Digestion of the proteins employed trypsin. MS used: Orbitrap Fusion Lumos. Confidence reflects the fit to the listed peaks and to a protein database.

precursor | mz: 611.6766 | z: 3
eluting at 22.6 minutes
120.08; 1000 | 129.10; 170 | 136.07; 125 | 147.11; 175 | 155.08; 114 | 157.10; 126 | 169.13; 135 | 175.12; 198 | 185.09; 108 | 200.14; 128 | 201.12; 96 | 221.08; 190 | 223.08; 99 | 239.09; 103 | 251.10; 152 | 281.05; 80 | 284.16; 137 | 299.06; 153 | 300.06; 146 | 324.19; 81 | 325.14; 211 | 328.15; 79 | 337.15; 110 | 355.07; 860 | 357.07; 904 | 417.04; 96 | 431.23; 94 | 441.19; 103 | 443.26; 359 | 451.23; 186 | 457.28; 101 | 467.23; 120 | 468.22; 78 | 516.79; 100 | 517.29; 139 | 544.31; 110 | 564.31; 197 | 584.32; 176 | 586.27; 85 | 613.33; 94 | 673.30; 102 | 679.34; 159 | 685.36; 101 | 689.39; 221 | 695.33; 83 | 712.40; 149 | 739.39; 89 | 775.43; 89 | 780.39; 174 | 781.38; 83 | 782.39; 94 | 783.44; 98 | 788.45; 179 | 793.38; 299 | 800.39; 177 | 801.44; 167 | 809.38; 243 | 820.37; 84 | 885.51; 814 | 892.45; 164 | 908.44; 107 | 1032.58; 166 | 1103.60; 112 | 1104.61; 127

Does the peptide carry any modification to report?
No, there is none to report.

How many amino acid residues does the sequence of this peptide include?
Length: 17 residues.

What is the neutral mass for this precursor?
The expression (m/z − 1.00728) × 3 evaluates to 1832.008 Da.

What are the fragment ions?
147.11 y1 | 689.39 y6 | 788.45 y7 | 885.51 y8 | 443.26 y8²⁺ | 1032.58 y9 | 516.79 y9²⁺ | 1103.60 y10 | 775.43 y14²⁺ | 517.29 y14³⁺ | 185.09 b2 | 284.16 b3 | 431.23 b4 | 544.31 b5 | 801.44 b8 | 129.10 y1-H2O | 613.33 b6-H2O | 712.40 b7-H2O | 783.44 b8-H2O | 157.10 a2 | 441.19 int PVED | 457.28 int PVFL | 120.08 imm. F | 1104.61 y10 13C

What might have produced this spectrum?
SPVFLSVAFPVEDVAKK
Confidence: very high, 99%